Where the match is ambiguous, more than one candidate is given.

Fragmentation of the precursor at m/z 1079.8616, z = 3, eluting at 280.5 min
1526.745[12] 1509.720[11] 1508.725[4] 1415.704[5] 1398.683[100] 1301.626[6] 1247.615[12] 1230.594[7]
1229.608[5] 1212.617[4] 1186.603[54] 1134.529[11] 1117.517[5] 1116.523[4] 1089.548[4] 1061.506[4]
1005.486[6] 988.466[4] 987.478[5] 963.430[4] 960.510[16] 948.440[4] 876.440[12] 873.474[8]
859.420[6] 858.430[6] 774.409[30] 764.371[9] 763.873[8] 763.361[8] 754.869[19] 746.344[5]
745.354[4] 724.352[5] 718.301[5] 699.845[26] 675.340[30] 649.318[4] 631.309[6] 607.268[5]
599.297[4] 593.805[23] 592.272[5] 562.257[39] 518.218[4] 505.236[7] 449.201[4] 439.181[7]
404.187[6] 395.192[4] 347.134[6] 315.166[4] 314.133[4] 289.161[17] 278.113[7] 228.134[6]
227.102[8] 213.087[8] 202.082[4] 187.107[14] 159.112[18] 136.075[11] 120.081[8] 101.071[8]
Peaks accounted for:
289.161  y3
404.187  y4
505.236  y5
562.257  y6
675.340  y7
774.409  y8
873.474  y9
960.510  y10
1089.548  y11
1186.603  y12
593.805  y12(2+)
1301.626  y13
1398.683  y14
699.845  y14(2+)
1526.745  y15
763.873  y15(2+)
187.107  b2
449.201  b4
649.318  b6
763.361  b7
876.440  b8
1005.486  b9
1134.529  b10
1247.615  b11
1508.725  y15-H2O
1509.720  y15-NH3
754.869  y15-H2O(2+)
518.218  b5-H2O
631.309  b6-H2O
745.354  b7-H2O
858.430  b8-H2O
859.420  b8-NH3
987.478  b9-H2O
988.466  b9-NH3
1229.608  b11-H2O
1230.594  b11-NH3
159.112  a2
202.082  internal-NS
213.087  internal-PD
227.102  internal-PE
228.134  internal-LN
278.113  internal-YN
314.133  internal-PES
315.166  internal-SLN
439.181  internal-PDPE
101.071  imm Q
120.081  imm F
136.075  imm Y
764.371  y15(2+)+i
Call: SVFDSLNLEEIYNSVQPDPESVVLGTDGGR selected as M+1, strong, 90%
Intensity explained: 91% | Bonds covered: 21 of 29 | Source protein: SEC23-interacting protein (SEC23IP, Q9Y6Y8) | Position in protein: 289-318 | Order not shown by the fragments: S1-V2, F3-D4, S5-L6, Y12-V15, G28-R30

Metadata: Derived from Homo sapiens. Recorded for this sample: fraction: 01. The spectra were recorded with HCD fragmentation.